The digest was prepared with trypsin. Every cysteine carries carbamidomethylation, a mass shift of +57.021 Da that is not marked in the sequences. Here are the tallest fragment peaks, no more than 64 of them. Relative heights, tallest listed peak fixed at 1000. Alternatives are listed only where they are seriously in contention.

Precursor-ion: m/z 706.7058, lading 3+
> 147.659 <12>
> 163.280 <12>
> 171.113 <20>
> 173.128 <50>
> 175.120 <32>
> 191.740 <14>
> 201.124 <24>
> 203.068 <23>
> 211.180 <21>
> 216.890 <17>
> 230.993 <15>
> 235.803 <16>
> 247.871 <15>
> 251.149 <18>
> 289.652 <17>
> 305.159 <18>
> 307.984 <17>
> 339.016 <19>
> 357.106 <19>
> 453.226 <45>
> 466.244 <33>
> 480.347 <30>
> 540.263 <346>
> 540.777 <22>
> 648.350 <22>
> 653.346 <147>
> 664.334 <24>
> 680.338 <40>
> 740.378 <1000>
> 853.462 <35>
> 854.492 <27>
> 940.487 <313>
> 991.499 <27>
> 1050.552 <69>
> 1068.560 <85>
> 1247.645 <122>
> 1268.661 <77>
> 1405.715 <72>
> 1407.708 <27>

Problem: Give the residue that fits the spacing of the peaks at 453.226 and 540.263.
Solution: They sit 87.037 apart, and that matches serine (S) (residue mass 87.032).

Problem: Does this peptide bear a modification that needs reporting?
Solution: No, none to report.

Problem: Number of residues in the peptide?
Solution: Its length is 19 residues.

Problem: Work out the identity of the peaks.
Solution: b2 (171.113); int SL-CO (173.128); y1 (175.120); int SL (201.124); int DS (203.068); int IH (251.149); y2-NH3 (305.159); y3 (453.226); int HSLQ (466.244); y4 (540.263); y5 (653.346); y6 (740.378); y7 (853.462); y8 (940.487); b10 (1050.552); y9 (1068.560); b12-H2O (1247.645); y11 (1268.661); y12 (1405.715)

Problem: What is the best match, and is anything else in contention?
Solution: GIDSNLIHSLQSISLSMFR (0.99)

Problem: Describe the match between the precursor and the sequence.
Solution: The m/z should be 706.7053 in theory, so the error is +0.8 ppm.